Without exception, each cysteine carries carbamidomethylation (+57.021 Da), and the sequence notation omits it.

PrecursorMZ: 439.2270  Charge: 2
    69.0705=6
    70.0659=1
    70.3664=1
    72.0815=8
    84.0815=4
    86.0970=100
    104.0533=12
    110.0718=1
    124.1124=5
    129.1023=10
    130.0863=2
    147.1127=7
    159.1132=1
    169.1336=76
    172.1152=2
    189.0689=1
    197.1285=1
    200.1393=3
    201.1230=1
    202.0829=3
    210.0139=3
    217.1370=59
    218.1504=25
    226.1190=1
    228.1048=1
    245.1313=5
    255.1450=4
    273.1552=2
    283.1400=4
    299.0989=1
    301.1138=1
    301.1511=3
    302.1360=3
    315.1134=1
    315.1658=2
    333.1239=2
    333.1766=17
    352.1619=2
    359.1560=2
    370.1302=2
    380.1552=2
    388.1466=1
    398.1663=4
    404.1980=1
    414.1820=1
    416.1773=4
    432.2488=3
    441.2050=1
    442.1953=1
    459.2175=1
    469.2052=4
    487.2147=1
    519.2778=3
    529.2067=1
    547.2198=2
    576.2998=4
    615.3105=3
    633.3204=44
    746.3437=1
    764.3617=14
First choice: IMGGSVDAK (prob. 0.99)
Molecular formula: C36H64N10O13S; Precursor mass error: +2.2 ppm; Intensity explained: 70%; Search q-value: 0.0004
Ions assigned: y1+ 147.1127 | y2+ 218.1504 | y3+ 333.1766 | y4+ 432.2488 | y5+ 519.2778 | y6+ 576.2998 | y7+ 633.3204 | y8+ 764.3617 | b2+ 245.1313 | y1-H2O+ 129.1023 | y1-NH3+ 130.0863 | y2-H2O+ 200.1393 | y2-NH3+ 201.1230 | y3-H2O+ 315.1658 | y7-H2O+ 615.3105 | y8-H2O+ 746.3437 | a2+ 217.1370 | internal-MG 189.0689 | internal-GGS 202.0829 | internal-GGSV 301.1511 | internal-SVD 302.1360 | internal-MGGS 333.1239 | internal-GSVD 359.1560 | imm(V) 72.0815 | imm(K-NH3) 84.0815 | imm(L/I) 86.0970 | imm(M) 104.0533

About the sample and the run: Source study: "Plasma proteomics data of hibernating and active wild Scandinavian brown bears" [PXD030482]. The sample material stems from Ursus arctos arctos. Recorded for this sample: material: blood plasma (EDTA); extract: 50K MWCO filter permeate. Digestion was done with trypsin. The instrument in this experiment was Q Exactive HF; ions were fragmented by HCD.